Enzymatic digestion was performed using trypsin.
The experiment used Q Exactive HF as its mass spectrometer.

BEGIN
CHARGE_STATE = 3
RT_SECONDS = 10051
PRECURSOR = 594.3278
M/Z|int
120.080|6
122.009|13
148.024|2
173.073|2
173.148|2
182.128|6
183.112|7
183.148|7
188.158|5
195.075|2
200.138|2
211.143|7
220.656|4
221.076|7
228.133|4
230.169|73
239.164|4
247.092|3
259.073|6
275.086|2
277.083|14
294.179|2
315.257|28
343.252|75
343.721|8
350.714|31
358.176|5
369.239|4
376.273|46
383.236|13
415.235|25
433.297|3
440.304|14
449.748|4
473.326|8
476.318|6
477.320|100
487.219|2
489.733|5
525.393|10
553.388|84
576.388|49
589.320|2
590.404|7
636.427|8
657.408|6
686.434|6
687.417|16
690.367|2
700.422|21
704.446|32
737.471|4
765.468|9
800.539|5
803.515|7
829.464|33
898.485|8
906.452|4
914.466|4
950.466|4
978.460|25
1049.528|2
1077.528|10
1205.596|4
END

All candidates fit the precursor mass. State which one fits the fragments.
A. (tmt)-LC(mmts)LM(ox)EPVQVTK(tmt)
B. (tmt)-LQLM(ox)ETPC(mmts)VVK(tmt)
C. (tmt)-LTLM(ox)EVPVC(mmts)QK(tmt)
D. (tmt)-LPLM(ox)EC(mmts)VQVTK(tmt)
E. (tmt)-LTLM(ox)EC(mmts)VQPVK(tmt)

Choice D ((tmt)-LPLM(ox)EC(mmts)VQVTK(tmt)). Looking at matched b and y ions, we get 10 for A, 2 for B, 2 for C, 14 for D and 2 for E.

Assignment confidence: firm
Fragment annotation:
y1 376.273
y2 477.320
y2^2+ 239.164
y3 576.388
y4 704.446
y5 803.515
b1 343.252
b2 440.304
b3 553.388
b4 700.422
b5 829.464
b6 978.460
b7 1077.528
b8 1205.596
y4-18 686.434
y4-17 687.417
y4-18^2+ 343.721
b4-64 636.427
b5-64 765.468
b6-64 914.466
a1 315.257
a3 525.393
a6 950.466
a7 1049.528
int. PL-28 183.148
int. VQ-28 200.138
int. PL 211.143
int. VQ 228.133
int. M(ox)E-18 259.073
int. M(ox)E 277.083
int. PLM(ox) 358.176
int. PLM(ox)E 487.219
tag ion 230.169